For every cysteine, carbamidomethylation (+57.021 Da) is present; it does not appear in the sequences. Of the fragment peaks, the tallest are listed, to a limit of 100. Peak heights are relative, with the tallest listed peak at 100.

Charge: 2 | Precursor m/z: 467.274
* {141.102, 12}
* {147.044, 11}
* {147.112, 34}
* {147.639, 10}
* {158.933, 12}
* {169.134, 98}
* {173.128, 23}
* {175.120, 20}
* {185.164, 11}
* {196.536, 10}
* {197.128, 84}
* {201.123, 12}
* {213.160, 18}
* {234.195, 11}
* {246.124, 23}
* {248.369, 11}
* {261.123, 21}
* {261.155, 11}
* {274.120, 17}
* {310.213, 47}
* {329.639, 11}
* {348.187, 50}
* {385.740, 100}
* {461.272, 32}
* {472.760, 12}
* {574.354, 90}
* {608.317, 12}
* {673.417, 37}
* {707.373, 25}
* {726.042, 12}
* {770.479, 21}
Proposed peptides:
* YPVILSNK, 99%
Modifications: none; Formula: C44H72N10O12; Monoisotopic mass: 932.5331 Da; Intensity explained: 77%; Bonds covered: 7 of 7; Protein match: Inositol hexakisphosphate and diphosphoinositol-pentakisphosphate kinase (F46F11.1, P91309); Residues: 257-264; Organism: Caenorhabditis elegans; Observed mass: 932.533 Da
Fragment annotation: [(147.112, "y1"), (169.134, "int(PV-CO)"), (173.128, "int(LS-CO)"), (185.164, "int(VI-CO)"), (197.128, "int(PV)"), (201.123, "int(LS)"), (213.160, "int(VI)"), (261.123, "b2"), (261.155, "y2"), (310.213, "int(PVI)"), (348.187, "y3"), (385.740, "y7(2+)"), (461.272, "y4"), (574.354, "y5"), (673.417, "y6"), (770.479, "y7")]

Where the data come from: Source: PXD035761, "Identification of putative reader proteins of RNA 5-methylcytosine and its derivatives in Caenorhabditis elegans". The sample was sourced from Caenorhabditis elegans. Conditions of this sample: material: whole worm lysate, RNA bait pulldown; time: gravid adult; medium: NGM plates with E. coli HB101. The protease used was trypsin. Spectrometer: Q Exactive. Charge deconvolution was applied to those fragments whose charge was readable.